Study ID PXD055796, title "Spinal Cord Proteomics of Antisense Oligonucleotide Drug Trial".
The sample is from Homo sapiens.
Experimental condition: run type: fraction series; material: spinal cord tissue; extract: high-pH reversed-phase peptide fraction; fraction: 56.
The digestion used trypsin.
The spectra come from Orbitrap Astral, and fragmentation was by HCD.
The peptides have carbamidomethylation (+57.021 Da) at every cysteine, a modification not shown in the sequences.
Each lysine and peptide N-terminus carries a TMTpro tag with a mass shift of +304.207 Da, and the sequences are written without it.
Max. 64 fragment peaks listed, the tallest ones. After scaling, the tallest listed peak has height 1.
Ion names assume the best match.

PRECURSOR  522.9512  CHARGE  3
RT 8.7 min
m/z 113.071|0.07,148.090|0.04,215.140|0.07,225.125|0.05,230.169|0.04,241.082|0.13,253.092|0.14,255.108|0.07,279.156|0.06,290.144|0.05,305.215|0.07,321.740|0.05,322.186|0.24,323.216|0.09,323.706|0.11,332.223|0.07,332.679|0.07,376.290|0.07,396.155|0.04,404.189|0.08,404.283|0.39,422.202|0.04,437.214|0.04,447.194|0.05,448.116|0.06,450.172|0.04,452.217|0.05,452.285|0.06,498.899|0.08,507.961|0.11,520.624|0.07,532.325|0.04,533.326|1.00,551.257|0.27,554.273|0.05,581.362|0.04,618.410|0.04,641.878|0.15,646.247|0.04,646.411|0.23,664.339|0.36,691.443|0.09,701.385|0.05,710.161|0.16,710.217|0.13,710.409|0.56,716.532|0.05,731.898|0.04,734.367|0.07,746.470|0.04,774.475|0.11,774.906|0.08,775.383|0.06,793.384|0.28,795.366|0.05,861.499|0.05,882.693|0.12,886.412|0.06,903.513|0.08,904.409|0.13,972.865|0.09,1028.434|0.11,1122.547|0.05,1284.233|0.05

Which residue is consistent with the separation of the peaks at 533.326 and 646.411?
A residue mass of 113.084, that of leucine or isoleucine (L/I), matches the observed gap of 113.085.

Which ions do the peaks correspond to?
- y2 +RF, 322.186
- y3 +D, 437.214
- y4 +N, 551.257
- y5 +L, 664.339
- y5^2, 332.679
- y6 +E, 793.384
- b1 +V, 404.283
- b2 +E, 533.326
- b3 +L, 646.411
- b4 +Q, 774.475
- b5 +E, 903.513
- b9^2, 701.385
- y6-H2O, 775.383
- y7-NH3, 904.409
- y7-H2O^2, 452.217
- a1, 376.290
- a3, 618.410
- a4, 746.470
- whole tag, 305.215

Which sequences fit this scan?
VELQELNDRF [near certain, 99%]

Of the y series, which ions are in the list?
y2, y3, y4, y5 and y6.

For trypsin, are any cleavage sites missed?
Cleavage did not occur after R9; the total is 1.